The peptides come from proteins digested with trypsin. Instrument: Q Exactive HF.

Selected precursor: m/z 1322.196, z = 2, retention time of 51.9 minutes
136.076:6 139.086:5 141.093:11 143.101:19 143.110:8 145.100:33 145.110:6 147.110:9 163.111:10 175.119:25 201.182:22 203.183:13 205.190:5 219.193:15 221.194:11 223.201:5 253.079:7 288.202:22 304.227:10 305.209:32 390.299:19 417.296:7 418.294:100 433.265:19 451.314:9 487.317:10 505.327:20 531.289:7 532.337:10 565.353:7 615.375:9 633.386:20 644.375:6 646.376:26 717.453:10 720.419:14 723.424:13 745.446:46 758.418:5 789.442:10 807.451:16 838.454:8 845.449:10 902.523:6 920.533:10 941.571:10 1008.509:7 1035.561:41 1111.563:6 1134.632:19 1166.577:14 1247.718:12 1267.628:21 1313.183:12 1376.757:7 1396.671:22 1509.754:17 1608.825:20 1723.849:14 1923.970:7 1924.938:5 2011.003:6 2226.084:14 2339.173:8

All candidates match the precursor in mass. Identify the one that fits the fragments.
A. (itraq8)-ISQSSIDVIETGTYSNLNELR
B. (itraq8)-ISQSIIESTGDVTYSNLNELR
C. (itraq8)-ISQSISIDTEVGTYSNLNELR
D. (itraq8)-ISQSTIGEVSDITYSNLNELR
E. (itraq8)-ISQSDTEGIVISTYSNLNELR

Which one? A, (itraq8)-ISQSSIDVIETGTYSNLNELR. Count of matched b and y ions: 26 for A, 14 for B, 17 for C, 14 for D and 14 for E.

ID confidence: almost certain
What each peak is:
b1: 418.294
b7: 1035.561
y1: 175.119
y12: 1396.671
y2: 288.202
y11: 1267.628
b2: 505.327
y14: 1608.825
b3: 633.386
a1: 390.299
b8: 1134.632
y13: 1509.754
b5: 807.451
y10: 1166.577
b4: 720.419
y20: 2226.084
y15: 1723.849
b9: 1247.718
precursor-H2O++: 1313.183
b6: 920.533
b2-H2O: 487.317
b5-H2O: 789.442
y7: 845.449
b3-H2O: 615.375
b19-NH3: 2339.173
y8: 1008.509
b10: 1376.757
y17: 1923.970
y4: 531.289
y18: 2011.003
immonium Y: 136.076
y5: 644.375
b6-H2O: 902.523
y6: 758.418